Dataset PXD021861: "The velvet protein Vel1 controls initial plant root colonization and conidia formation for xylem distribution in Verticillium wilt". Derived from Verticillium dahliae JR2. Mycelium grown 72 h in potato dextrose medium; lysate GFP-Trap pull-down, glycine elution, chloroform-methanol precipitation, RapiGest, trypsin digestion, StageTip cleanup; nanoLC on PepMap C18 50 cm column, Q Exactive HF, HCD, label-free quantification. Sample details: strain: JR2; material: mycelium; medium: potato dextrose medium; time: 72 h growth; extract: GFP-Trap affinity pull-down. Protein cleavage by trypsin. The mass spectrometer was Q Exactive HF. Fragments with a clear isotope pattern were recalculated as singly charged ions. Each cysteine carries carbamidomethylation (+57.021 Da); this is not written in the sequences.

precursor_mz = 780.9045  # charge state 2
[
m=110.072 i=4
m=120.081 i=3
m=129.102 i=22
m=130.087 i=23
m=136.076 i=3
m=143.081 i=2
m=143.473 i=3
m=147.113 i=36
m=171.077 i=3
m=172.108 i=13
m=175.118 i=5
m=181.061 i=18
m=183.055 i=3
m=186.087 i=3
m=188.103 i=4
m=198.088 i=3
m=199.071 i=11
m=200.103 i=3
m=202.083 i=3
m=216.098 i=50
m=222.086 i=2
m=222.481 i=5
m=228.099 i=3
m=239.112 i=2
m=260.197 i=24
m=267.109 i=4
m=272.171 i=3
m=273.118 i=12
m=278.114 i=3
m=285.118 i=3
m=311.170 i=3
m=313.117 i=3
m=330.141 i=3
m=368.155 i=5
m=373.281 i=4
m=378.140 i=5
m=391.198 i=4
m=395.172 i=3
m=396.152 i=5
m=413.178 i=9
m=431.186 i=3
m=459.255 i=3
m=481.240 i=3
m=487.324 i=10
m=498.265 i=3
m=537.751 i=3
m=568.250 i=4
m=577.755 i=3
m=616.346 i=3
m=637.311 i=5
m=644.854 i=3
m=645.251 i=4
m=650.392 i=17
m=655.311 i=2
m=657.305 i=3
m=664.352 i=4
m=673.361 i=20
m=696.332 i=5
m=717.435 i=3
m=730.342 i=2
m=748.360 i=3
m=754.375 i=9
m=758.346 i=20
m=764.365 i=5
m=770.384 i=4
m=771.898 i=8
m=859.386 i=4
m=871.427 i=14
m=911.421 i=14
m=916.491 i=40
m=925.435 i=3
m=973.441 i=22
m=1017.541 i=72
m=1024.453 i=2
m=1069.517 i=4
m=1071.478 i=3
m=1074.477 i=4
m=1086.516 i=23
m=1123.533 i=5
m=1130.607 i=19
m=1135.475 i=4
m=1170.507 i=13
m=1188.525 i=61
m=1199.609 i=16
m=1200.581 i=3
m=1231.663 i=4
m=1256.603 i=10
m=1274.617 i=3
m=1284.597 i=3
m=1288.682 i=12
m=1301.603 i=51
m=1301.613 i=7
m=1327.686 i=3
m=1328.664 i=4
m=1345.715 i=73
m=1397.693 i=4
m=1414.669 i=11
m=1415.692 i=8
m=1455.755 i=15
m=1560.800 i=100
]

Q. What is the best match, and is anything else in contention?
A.
* SQGGTITHEYNLIK (99%)

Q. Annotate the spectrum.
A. 147.113 = y1, 260.197 = y2, 373.281 = y3, 487.324 = y4, 650.392 = y5, 916.491 = y7, 1017.541 = y8, 1130.607 = y9, 1231.663 = y10, 616.346 = y10 2+, 1288.682 = y11, 644.854 = y11 2+, 1345.715 = y12, 673.361 = y12 2+, 216.098 = b2, 273.118 = b3, 330.141 = b4, 431.186 = b5, 911.421 = b9, 1074.477 = b10, 537.751 = b10 2+, 1188.525 = b11, 1301.613 = b12, 1414.669 = b13, 129.102 = y1-H2O, 130.087 = y1-NH3, 1327.686 = y12-H2O, 1328.664 = y12-NH3, 664.352 = y12-H2O 2+, 1455.755 = y13-H2O, 198.088 = b2-H2O, 199.071 = b2-NH3, 313.117 = b4-NH3, 413.178 = b5-H2O, 764.365 = b8-H2O, 1170.507 = b11-H2O, 1284.597 = b12-NH3, 1397.693 = b13-NH3, 188.103 = a2, 771.898 = precursor-H2O 2+, 1560.800 = precursor, 186.087 = internal QG, 239.112 = internal TH, 267.109 = internal HE, 278.114 = internal YN, 368.155 = internal THE, 391.198 = internal YNL, 481.240 = internal ITHE, 110.072 = imm H, 136.076 = imm Y

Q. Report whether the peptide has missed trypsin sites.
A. None were missed.

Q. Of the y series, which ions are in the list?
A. y1, y2, y3, y4, y5, y7, y8, y9, y10, y11 and y12.